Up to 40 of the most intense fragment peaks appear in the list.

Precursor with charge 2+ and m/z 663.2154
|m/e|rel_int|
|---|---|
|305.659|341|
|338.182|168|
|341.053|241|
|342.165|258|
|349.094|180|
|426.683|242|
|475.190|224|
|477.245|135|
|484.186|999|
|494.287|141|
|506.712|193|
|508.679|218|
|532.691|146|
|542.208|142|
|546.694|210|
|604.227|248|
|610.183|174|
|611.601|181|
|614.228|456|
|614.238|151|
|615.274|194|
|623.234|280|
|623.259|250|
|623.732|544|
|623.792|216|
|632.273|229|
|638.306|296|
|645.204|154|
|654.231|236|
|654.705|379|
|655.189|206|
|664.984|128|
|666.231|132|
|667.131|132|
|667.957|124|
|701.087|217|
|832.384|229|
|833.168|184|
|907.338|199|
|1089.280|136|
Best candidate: Y(ph)DDY(ph)DRYR
Confidence in the match: probable, 90%
Modifications: phosphorylation on Y1 and phosphorylation on Y4; Monoisotopic mass: 1324.4163 Da; Backbone bonds with an ion: 3 of 7; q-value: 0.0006; Source protein: Serine/arginine-rich splicing factor 10 (SRSF10, O75494); Protein positions: 110-117; Precursor neutral mass: 1324.416 Da; Residues the ladder does not order: Y1-D2, D3-D5, Y7-R8
Assignments: 338.182 (y2); 494.287 (y3); 484.186 (y6(2+)); 475.190 (y6-H2O(2+)); 532.691 (y7-H2O(2+)); 341.053 (b2-H2O); 614.228 (prec-H3PO4(2+)); 654.705 (prec-NH3(2+))

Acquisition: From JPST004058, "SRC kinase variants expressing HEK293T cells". The sample originates from Homo sapiens. Conditions of this sample: strain: HEK293T; material: cell lysate; extract: TiO2 phosphopeptide enrichment. The digesting enzyme was trypsin.